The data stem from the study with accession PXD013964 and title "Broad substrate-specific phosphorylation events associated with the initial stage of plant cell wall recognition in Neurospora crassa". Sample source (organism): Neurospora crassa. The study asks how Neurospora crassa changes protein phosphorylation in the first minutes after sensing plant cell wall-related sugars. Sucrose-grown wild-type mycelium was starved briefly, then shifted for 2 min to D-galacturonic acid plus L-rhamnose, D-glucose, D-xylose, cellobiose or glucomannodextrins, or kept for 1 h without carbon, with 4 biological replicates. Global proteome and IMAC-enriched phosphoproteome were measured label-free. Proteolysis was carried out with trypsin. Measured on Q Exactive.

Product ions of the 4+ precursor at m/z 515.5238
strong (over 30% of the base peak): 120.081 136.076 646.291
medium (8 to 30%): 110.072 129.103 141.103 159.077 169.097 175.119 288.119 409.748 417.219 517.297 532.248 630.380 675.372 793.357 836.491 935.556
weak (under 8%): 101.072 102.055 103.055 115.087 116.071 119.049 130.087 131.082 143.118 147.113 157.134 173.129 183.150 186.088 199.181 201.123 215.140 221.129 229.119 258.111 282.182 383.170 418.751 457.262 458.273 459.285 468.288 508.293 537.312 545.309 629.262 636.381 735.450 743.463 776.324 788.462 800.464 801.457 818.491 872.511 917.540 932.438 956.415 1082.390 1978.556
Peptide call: KVTHAVVTVPAYFNDNQR
Probability correct: 0.99
Modified residues: none
Molecular formula: C92H143N27O27
Monoisotopic mass: 2058.0647 Da
Explained intensity: 73%
Backbone bonds with an ion: 11 of 17
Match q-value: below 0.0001
Protein: Endoplasmic reticulum chaperone BiP (grp78, P78695)
Location: 173-190
Observed mass: 2058.066 Da
Marked peaks: y1 at 175.119, y3 at 417.219, y4 at 532.248, y5 at 646.291, y6 at 793.357, y7 at 956.415, b5 at 537.312, b6 at 636.381, b7 at 735.450, b8 at 836.491, b8^2+ at 418.751, b9 at 935.556, b9^2+ at 468.288, y4-17^2+ at 258.111, y5-17 at 629.262, y6-17 at 776.324, b8-18 at 818.491, b8-18^2+ at 409.748, b9-18 at 917.540, b9-18^2+ at 459.285, b10-17^2+ at 508.293, int. PA-28 at 141.103, int. PA at 169.097, int. VT-28 at 173.129, int. VT at 201.123, Q immonium at 101.072, H immonium at 110.072, F immonium at 120.081, Y immonium at 136.076